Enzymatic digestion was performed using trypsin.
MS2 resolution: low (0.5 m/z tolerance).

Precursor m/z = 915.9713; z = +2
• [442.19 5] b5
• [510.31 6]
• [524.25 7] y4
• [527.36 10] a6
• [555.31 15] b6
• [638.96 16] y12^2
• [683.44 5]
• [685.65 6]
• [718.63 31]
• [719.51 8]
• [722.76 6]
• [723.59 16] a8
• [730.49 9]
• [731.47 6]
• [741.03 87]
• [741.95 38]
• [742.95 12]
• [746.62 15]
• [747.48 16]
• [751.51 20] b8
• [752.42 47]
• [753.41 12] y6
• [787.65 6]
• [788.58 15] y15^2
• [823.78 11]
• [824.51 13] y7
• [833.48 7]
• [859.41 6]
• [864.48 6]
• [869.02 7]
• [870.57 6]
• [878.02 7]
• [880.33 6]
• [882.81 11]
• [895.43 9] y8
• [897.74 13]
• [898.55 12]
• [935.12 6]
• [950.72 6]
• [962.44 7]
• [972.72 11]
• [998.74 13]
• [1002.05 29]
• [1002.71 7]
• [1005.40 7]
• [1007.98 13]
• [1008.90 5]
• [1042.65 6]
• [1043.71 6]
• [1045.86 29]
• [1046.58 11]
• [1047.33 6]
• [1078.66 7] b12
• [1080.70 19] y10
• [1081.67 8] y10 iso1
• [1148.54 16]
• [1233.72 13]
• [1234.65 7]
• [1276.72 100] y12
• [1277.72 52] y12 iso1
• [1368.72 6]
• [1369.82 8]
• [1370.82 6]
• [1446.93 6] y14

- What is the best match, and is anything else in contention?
  AIAEGLPVGQAATQYEGR
Conf.: 99%